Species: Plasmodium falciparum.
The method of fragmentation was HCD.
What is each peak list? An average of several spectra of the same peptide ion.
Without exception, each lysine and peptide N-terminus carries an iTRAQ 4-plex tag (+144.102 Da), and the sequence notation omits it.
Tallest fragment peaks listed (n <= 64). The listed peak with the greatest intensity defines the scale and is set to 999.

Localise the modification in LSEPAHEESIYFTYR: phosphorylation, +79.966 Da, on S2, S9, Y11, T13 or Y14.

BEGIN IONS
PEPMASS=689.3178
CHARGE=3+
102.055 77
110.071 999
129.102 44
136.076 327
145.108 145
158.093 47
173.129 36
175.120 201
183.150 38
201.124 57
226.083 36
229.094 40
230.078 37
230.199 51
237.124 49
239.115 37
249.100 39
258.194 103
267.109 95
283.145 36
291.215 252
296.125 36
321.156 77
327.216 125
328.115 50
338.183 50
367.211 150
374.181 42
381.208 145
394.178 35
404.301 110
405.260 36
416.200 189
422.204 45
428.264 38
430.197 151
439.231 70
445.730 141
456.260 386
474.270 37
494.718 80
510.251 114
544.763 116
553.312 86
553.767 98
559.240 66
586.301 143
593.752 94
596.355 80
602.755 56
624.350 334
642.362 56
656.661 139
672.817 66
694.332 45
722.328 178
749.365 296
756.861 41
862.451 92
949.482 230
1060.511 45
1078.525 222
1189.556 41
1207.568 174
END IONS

Result: site S2, LS[Phospho]EPAHEESIYFTYR. Judged by b5 at 722.328, y7 at 949.482 and y8 at 1078.525, the fit is to S2 and not to S9. Putting the modification on S2 matches y5 at 749.365, y7 at 949.482 and y8 at 1078.525; putting it on Y11 does not. y5 at 749.365, y7 at 949.482 and y8 at 1078.525 can be explained by S2 but not by T13.

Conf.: high, 99%
Ion assignments:
110.07  H immonium
456.26  b3-H3PO4
624.35  b5-H3PO4
136.08  Y immonium
749.37  y5
949.48  y7
1078.53  y8
175.12  y1
722.33  b5
1207.57  y9
430.20  b6^2
145.11  whole tag
381.21  b6-H3PO4^2
586.30  y4
445.73  b7-H3PO4^2
656.66  parent-H3PO4^3
327.22  b2-H3PO4
510.25  b8-H3PO4^2
258.19  b1
553.77  b9-H3PO4^2
267.11  int HE
593.75  b9-H2O^2
862.45  y6
553.31  b4-H3PO4
494.72  b7^2
102.06  E immonium
321.16  y2-NH3
439.23  y3
672.82  y10^2
559.24  b8^2
201.12  int SI
602.76  b9^2
230.20  a1
338.18  y2
158.09  y1-NH3
694.33  a5
422.20  y3-NH3
1060.51  y8-H2O
1189.56  y9-H2O
756.86  y12^2
249.10  int HE-H2O
239.12  int HE-CO
173.13  int SI-CO